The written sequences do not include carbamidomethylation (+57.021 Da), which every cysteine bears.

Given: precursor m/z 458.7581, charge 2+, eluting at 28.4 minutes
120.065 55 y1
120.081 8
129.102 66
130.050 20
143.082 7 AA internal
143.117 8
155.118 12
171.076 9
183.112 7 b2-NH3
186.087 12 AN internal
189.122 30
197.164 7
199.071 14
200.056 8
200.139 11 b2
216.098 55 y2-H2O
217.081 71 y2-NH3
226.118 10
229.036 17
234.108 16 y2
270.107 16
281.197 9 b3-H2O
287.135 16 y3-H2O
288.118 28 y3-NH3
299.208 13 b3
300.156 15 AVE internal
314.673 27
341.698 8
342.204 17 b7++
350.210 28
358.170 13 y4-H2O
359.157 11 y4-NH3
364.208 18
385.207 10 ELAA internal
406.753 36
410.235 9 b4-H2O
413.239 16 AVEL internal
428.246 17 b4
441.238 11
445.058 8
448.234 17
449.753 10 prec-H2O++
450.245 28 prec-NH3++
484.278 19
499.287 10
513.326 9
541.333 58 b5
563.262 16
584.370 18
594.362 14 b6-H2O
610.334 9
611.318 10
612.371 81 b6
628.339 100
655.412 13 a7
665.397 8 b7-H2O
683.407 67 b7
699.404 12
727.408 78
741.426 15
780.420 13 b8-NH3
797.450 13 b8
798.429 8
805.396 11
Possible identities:
#1 KAVELAANT	almost certain, 99%
Elemental formula: C39H69N11O14 | Protein: Transketolase (TKT, P29401) | Location: 456-464 | Observed mass: 915.502 Da | Order not shown by the fragments: K1-A2

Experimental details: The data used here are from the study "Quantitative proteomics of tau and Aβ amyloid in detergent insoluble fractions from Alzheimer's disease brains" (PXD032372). The biological source of the sample is Homo sapiens. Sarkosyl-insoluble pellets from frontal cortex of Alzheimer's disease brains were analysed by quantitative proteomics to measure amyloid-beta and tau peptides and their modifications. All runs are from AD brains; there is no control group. Sample conditions: material: frontal cortex; clinical group: Alzheimer's disease. Digestion enzyme: Lys-N. Acquisition: HCD on Orbitrap Eclipse.